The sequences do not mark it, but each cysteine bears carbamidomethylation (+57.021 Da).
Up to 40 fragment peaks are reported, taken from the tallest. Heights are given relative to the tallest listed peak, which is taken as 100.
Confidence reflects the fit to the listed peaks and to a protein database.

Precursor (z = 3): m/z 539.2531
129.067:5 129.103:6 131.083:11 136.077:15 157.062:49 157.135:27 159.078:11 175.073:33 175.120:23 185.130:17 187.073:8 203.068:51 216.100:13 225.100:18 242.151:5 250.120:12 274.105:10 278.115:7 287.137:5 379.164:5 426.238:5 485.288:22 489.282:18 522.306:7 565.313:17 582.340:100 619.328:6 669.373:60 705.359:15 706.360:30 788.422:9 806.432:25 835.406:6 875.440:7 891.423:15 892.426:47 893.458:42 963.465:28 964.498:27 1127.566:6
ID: SDATNYASHSPPVNR 99%
Mods: none | Formula: C67H102N22O25 | Calculated monoisotopic mass: 1614.7386 Da | Precursor error: -0.7 ppm | Bonds covered: 10 of 14 | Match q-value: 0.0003 | Measured neutral mass: 1614.737 Da | Order not fixed by the main ion series: S1-D2, T4-N5, P12-N14
Annotation:
131.083	internal-AS-CO
136.077	imm. Y
159.078	internal-AS
175.073	a2+
175.120	y1+
187.073	internal-DA
203.068	b2+
216.100	internal-TN
225.100	internal-SH
250.120	internal-NY-CO
274.105	b3+
278.115	internal-NY
287.137	internal-ATN
379.164	internal-TNY
485.288	y4+
565.313	y5-NH3+
582.340	y5+
669.373	y6+
788.422	y7-H2O+
806.432	y7+
893.458	y8+
964.498	y9+
1127.566	y10+

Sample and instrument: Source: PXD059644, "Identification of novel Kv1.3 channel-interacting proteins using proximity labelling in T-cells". The sample was sourced from Homo sapiens. Sample details: strain: Jurkat clone E6-1; material: cells; medium: RPMI-1640 with 10% FBS. Protease for the digest: trypsin. Source instrument: Q Exactive. Fragment m/z values are singly charged equivalents where a charge could be assigned, and as recorded otherwise.